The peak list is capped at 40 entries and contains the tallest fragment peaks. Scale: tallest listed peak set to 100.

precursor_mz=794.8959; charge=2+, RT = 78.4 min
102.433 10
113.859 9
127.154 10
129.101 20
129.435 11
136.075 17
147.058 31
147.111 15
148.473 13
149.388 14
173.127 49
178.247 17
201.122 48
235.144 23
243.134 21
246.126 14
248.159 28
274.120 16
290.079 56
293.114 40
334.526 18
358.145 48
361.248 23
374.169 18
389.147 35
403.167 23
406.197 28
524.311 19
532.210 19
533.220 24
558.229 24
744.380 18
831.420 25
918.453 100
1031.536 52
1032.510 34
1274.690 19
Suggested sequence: SLNDQISSGYYITK (prob. 99%)
Mods: none
Bond coverage: 8 of 13
Observed mass: 1587.777 Da
Cleavage: one end was not made by the enzyme
Marked peaks:
102.433 10 ?
113.859 9 ?
127.154 10 ?
129.101 20 y(1)-H2O
129.435 11 ?
136.075 17 imm. Y
147.058 31 ?
147.111 15 y(1)
148.473 13 ?
149.388 14 ?
173.127 49 a(2)
178.247 17 ?
201.122 48 b(2)
235.144 23 ?
243.134 21 ?
246.126 14 ?
248.159 28 y(2)
274.120 16 ?
290.079 56 ?
293.114 40 ?
334.526 18 ?
358.145 48 ?
361.248 23 ?
374.169 18 ?
389.147 35 ?
403.167 23 ?
406.197 28 ?
524.311 19 y(4)
532.210 19 ?
533.220 24 ?
558.229 24 ?
744.380 18 y(6)
831.420 25 y(7)
918.453 100 y(8)
1031.536 52 y(9)
1032.510 34 ?
1274.690 19 ?

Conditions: Proteins were proteolysed with trypsin. Fragmentation = HCD.